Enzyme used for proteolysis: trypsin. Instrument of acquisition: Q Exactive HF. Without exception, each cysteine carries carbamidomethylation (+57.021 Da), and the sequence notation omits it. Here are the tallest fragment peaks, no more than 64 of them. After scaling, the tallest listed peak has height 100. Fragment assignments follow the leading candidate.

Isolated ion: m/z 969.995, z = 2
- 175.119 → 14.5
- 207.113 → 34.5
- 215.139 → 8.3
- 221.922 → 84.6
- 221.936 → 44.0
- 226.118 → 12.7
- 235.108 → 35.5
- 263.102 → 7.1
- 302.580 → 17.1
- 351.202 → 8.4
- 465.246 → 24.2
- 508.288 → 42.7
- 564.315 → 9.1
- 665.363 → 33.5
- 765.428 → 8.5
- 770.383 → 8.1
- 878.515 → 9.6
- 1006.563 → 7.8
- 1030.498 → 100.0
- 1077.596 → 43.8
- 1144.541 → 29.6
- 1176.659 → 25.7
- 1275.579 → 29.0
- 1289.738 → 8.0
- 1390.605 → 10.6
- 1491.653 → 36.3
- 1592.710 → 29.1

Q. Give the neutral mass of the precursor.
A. The neutral mass is 1937.975 Da, from (m/z − 1.00728) × 2.

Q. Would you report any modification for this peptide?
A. Negative.

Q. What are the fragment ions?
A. 1077.60 = y10; 235.11 = a2; 665.36 = y6; 1176.66 = y11; 465.25 = y4; 564.32 = y5; 351.20 = y3; 1289.74 = y12; 1006.56 = y9; 263.10 = b2

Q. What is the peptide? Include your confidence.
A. FDGNSELVAELVTVNGFK
Probability: 99%
Other possibilities: n/a
Likely also present: SFITTDMNPYFDSFVR (2+, m/z 970.45): 175.12 = y1; 508.29 = y4; 770.38 = y6; 1030.50 = y8; 1144.54 = y9; 1275.58 = y10; 1390.61 = y11; 1491.65 = y12; 1592.71 = y13